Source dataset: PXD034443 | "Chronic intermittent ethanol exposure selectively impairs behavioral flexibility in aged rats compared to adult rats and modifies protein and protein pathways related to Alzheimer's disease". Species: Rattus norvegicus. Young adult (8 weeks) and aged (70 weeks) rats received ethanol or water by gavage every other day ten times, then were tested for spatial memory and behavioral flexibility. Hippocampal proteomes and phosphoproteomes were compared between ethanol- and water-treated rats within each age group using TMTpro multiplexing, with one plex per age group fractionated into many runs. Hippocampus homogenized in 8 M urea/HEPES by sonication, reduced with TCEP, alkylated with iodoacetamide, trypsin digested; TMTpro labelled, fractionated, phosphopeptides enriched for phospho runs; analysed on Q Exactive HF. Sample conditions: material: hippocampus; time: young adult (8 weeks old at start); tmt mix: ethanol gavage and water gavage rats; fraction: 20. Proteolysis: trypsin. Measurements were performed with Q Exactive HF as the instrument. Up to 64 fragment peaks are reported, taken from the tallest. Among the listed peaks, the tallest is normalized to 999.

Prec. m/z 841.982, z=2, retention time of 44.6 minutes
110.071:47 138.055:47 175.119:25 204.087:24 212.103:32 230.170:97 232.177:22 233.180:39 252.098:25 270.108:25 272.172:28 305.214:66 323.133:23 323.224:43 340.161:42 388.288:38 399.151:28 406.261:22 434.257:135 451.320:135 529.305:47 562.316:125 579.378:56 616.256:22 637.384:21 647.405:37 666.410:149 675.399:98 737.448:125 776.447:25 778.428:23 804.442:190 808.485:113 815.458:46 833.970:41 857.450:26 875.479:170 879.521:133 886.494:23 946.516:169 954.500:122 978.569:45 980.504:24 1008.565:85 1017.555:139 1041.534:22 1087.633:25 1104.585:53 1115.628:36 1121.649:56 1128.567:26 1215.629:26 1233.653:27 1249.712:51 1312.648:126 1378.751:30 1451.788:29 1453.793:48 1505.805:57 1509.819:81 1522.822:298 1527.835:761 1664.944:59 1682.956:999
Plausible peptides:
#1 (tmtpro)-EQLEAAASQK(tmtpro) | 99%
Chemical formula: C60[13C]14H125N15[15N]4O24 | Matched intensity: 54% | Organism: Rattus norvegicus | Neutral mass: 1681.949 Da
Peak annotations: 305.214 is whole tag, 406.261 is a1, 434.257 is b1, 451.320 is y1, 562.316 is b2, 579.378 is y2, 647.405 is a3, 666.410 is y3, 675.399 is b3, 737.448 is y4, 776.447 is a4, 804.442 is b4, 808.485 is y5, 875.479 is b5, 879.521 is y6, 946.516 is b6, 1008.565 is y7, 1017.555 is b7, 1104.585 is b8, 1121.649 is y8, 1249.712 is y9, 1682.956 is precursor